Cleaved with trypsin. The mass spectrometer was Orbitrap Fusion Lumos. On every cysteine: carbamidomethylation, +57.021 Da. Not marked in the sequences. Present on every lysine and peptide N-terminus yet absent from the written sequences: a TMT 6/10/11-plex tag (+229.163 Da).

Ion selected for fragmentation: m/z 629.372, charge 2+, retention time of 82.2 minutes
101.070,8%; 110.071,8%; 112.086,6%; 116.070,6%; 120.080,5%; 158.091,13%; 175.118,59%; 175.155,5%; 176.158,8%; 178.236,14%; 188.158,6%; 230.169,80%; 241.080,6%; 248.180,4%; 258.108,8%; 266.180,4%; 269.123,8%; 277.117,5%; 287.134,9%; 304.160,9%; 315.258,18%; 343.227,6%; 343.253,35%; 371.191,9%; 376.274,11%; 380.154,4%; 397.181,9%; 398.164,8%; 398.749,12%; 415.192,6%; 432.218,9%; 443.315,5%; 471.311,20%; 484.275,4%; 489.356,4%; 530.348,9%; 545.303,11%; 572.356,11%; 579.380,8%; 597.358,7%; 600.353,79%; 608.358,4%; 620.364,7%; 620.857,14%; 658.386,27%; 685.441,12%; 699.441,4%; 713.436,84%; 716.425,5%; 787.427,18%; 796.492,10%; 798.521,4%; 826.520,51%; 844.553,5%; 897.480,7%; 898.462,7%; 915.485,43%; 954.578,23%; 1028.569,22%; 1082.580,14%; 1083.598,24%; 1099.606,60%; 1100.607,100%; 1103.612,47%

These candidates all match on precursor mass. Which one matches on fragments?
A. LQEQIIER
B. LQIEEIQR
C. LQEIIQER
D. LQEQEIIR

Which one? C, LQEIIQER. b and y ions with a match: 9 for A, 7 for B, 13 for C and 7 for D.

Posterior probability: 0.99
Assigned peaks: 101.070: imm. Q; 112.086: imm. R-NH3; 158.091: y1-NH3; 175.118: y1; 230.169: intact tag; 258.108: internal-QE; 287.134: y2-NH3; 304.160: y2; 315.258: a1; 343.253: b1; 371.191: internal-QEI; 415.192: y3-NH3; 432.218: y3; 443.315: a2; 471.311: b2; 484.275: internal-QEII; 545.303: y4; 572.356: a3; 600.353: b3; 620.364: precursor-H2O++; 620.857: precursor-NH3++; 658.386: y5; 685.441: a4; 713.436: b4; 787.427: y6; 798.521: a5; 826.520: b5; 897.480: y7-H2O; 898.462: y7-NH3; 915.485: y7; 954.578: b6